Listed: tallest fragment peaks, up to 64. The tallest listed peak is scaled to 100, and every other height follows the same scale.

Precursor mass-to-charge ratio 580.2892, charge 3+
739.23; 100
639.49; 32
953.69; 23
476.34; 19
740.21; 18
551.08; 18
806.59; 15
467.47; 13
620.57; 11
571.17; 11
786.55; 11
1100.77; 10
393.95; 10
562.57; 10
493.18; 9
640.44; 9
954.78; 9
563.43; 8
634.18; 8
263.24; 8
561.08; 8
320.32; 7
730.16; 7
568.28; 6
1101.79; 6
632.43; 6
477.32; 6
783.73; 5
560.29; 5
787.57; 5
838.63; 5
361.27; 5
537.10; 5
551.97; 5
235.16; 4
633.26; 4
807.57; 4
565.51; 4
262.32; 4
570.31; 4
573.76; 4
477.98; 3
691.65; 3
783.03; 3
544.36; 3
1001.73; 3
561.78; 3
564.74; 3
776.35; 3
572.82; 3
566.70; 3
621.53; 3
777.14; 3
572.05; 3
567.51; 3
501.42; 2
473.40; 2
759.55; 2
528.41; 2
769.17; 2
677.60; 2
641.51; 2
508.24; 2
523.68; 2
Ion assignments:
262.32 y2
361.27 y3
476.34 y4
639.49 y5
786.55 y6
393.95 y6++
467.47 y7++
634.18 y10++
739.23 y12++
263.24 b2
473.40 b4
620.57 b5
677.60 b6
806.59 b7
953.69 b8
1100.77 b9
551.08 b9++
783.03 b13++
477.32 y4 13C
640.44 y5 13C
787.57 y6 13C
807.57 b7 13C
954.78 b8 13C
1101.79 b9 13C
Best match: YVPLFGEFFYDVSR
Confidence in the match: high
Elemental formula: C86H115N17O22; Calculated monoisotopic mass: 1737.8403 Da; Bonds covered: 11 of 13; Measured neutral mass: 1737.846 Da

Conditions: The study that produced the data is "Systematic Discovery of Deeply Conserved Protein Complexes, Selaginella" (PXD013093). Sampled organism(s): Selaginella moellendorffii. Conditions of this sample: run type: fraction series; material: green tissue; extract: native protein extract, size exclusion chromatography; fraction: SEC fraction 26. Proteolysis was carried out with trypsin. MS instrument: Orbitrap Fusion Lumos. Expect fragment mass errors of up to 0.5 m/z.